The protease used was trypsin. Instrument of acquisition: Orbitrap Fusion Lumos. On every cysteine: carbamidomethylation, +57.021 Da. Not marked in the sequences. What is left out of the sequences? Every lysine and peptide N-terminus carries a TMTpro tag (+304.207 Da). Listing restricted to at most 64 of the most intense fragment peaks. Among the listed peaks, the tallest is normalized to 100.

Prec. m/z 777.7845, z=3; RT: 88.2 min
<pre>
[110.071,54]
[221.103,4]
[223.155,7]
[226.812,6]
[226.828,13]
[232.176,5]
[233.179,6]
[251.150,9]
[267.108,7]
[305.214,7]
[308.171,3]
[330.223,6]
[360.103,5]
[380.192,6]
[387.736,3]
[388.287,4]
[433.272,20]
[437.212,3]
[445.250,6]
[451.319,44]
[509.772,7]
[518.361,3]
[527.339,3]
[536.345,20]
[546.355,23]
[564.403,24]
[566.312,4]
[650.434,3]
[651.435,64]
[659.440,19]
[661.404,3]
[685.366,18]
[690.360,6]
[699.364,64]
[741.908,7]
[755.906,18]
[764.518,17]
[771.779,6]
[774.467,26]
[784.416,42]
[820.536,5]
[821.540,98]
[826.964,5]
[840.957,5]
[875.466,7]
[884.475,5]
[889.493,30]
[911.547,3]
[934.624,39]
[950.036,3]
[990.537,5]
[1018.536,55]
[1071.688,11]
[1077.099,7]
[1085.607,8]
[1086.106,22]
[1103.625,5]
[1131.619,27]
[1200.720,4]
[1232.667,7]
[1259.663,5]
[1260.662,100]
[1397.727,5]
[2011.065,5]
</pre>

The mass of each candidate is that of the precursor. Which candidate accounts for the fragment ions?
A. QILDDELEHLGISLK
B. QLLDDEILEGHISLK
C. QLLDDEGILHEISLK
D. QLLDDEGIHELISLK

Answer: A
Matches (b and y ions) = 24 for A, 16 for B, 14 for C and 14 for D.

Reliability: 99%
Assigned peaks: y(1) 451.319 | y(2) 564.403 | y(3) 651.435 | y(4) 764.518 | y(5) 821.540 | y(6) 934.624 | y(7) 1071.688 | y(7)^2+ 536.345 | y(8) 1200.720 | y(14)^2+ 950.036 | b(1) 433.272 | b(2) 546.355 | b(3) 659.440 | b(4) 774.467 | b(5) 889.493 | b(6) 1018.536 | b(7) 1131.619 | b(8) 1260.662 | b(9) 1397.727 | b(9)^2+ 699.364 | b(10)^2+ 755.906 | b(11)^2+ 784.416 | b(12)^2+ 840.957 | b(13)^2+ 884.475 | y(7)-18^2+ 527.339 | b(9)-18^2+ 690.360 | b(13)-18^2+ 875.466 | a(2) 518.361 | a(6) 990.537 | a(7) 1103.625 | a(8) 1232.667 | precursor-18^3+ 771.779 | internal HL-28 223.155 | internal HL 251.150 | internal EH 267.108 | internal HLG 308.171 | internal DDE 360.103 | internal LEH 380.192 | internal EHLG 437.212 | imm H 110.071 | tag ion 305.214